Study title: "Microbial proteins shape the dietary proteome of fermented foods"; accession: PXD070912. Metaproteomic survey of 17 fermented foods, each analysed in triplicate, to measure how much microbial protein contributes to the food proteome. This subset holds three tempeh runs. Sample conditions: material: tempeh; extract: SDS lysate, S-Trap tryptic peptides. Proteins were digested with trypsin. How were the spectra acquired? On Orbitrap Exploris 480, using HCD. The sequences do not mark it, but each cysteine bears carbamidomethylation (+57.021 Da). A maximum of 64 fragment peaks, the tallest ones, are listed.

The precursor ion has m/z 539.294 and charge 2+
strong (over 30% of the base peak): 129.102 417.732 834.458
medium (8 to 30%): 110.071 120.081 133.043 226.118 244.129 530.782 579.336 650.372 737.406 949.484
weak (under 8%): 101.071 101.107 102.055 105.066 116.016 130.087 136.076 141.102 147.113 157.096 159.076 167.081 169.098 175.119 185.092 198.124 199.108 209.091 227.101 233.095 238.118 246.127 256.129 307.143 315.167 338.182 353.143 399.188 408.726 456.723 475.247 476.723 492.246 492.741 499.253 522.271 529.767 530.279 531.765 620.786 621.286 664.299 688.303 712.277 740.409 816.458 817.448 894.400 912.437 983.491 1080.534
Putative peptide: KDPSAPHGLR, probability 0.99
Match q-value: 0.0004; Precursor neutral mass: 1076.573 Da
Fragment ions:
834.458: y8
417.732: y8^2+
579.336: y5
949.484: y9
244.129: b2
226.118: b2-18
737.406: y7
110.071: imm. H
530.782: precursor-17^2+
650.372: y6
175.119: y1
475.247: y9^2+
101.107: a1
185.092: int PS
227.101: b2-17
238.118: int PSA-18
499.253: b5
167.081: int PS-18
256.129: int PSA
141.102: int AP-28
169.098: int AP
159.076: int SA
157.096: int PS-28
408.726: y8-18^2+